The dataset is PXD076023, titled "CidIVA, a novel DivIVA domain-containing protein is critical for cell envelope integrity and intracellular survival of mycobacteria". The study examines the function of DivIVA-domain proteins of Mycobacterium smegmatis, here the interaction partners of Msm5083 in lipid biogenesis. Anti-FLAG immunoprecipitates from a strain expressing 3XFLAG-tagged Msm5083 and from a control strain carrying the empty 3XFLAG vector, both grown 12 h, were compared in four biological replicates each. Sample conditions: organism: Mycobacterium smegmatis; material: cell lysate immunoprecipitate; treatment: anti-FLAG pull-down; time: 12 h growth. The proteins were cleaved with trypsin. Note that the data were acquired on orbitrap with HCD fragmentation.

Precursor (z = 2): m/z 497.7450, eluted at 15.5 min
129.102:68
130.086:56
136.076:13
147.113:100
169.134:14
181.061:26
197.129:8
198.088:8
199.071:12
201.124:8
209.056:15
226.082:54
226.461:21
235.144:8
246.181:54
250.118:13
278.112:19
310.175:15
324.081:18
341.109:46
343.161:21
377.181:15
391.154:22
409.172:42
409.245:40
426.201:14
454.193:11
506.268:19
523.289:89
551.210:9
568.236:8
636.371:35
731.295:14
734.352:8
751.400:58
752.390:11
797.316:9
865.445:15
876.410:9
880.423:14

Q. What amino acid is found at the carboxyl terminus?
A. The residue is lysine (K).

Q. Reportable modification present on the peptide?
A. Modifications to report: none.

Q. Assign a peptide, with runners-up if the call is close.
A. ENDLNYVK (99%)

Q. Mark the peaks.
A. 147.113 y1 +K | 246.181 y2 +V | 409.245 y3 +Y | 523.289 y4 +N | 636.371 y5 +L | 751.400 y6 +D | 865.445 y7 +N | 129.102 y1-H2O | 130.086 y1-NH3 | 310.175 y5-NH3++ | 226.082 b2-H2O | 341.109 b3-H2O | 454.193 b4-H2O | 568.236 b5-H2O | 731.295 b6-H2O | 250.118 int(NY-CO) | 278.112 int(NY) | 343.161 int(NDL) | 377.181 int(NYV) | 136.076 imm Y

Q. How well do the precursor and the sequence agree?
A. The theoretical value, m/z 497.7456, yields a relative error of -1.3 ppm.

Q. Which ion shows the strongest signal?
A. For m/z 147.113, the assignment is y1: the last residue (K), charge 1+.

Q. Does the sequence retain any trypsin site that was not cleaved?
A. No missed sites.

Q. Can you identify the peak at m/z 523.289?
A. The ion y4 gives the peak at m/z 523.289; it corresponds to the last 4 residues (NYVK), charge 1+.